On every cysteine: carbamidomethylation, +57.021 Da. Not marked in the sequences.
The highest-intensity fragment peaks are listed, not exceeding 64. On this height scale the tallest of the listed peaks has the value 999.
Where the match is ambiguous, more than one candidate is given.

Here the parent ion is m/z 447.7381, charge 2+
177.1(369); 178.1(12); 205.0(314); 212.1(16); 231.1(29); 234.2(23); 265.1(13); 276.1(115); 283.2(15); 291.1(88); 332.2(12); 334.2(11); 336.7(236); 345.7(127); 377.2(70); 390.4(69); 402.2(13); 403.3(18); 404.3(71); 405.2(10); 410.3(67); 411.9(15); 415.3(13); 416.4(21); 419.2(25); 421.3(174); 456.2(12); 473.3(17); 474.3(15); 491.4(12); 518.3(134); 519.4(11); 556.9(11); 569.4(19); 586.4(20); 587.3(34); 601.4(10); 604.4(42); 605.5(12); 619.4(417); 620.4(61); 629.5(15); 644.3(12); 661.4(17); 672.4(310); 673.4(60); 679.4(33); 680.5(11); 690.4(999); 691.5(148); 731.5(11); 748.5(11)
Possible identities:
* GFATNIGSK - 99%
Modified residues: none | Formula: C39H63N11O13 | Theoretical neutral mass: 893.4607 Da | Mass error: +1.1 ppm | Matched intensity: 77% | Cleavages seen: 7 of 8 | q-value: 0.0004 | Protein: Phosphoenolpyruvate-protein phosphotransferase (ptsI, Q600I5) | Position in protein: 180-188 | Taxon: Mesomycoplasma hyopneumoniae | Measured neutral mass: 893.462 Da | Residues the ladder does not order: S8-K9
Peaks accounted for:
177.1(369) <a2>; 178.1(12) <unassigned>; 205.0(314) <b2>; 212.1(16) <unassigned>; 231.1(29) <unassigned>; 234.2(23) <y2>; 265.1(13) <unassigned>; 276.1(115) <b3>; 283.2(15) <unassigned>; 291.1(88) <y3>; 332.2(12) <unassigned>; 334.2(11) <unassigned>; 336.7(236) <y7-18^2+>; 345.7(127) <y7^2+>; 377.2(70) <b4>; 390.4(69) <unassigned>; 402.2(13) <unassigned>; 403.3(18) <unassigned>; 404.3(71) <y4>; 405.2(10) <y4 isotope>; 410.3(67) <y8-18^2+>; 411.9(15) <unassigned>; 415.3(13) <unassigned>; 416.4(21) <unassigned>; 419.2(25) <y8^2+>; 421.3(174) <unassigned>; 456.2(12) <unassigned>; 473.3(17) <unassigned>; 474.3(15) <unassigned>; 491.4(12) <unassigned>; 518.3(134) <y5>; 519.4(11) <y5 isotope>; 556.9(11) <unassigned>; 569.4(19) <unassigned>; 586.4(20) <unassigned>; 587.3(34) <b6-17>; 601.4(10) <unassigned>; 604.4(42) <b6>; 605.5(12) <b6 isotope>; 619.4(417) <y6>; 620.4(61) <y6 isotope>; 629.5(15) <unassigned>; 644.3(12) <unassigned>; 661.4(17) <unassigned>; 672.4(310) <unassigned>; 673.4(60) <unassigned>; 679.4(33) <unassigned>; 680.5(11) <unassigned>; 690.4(999) <y7>; 691.5(148) <y7 isotope>; 731.5(11) <unassigned>; 748.5(11) <unassigned>

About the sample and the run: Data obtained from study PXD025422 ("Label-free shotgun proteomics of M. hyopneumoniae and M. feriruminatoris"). Species in the dataset: Mesomycoplasma hyopneumoniae 232 and Mycoplasma feriruminatoris. Protease used: trypsin. Which instrument and fragmentation? LTQ Orbitrap Velos and CID. Fragment masses are of low resolution, good to about 0.5 m/z.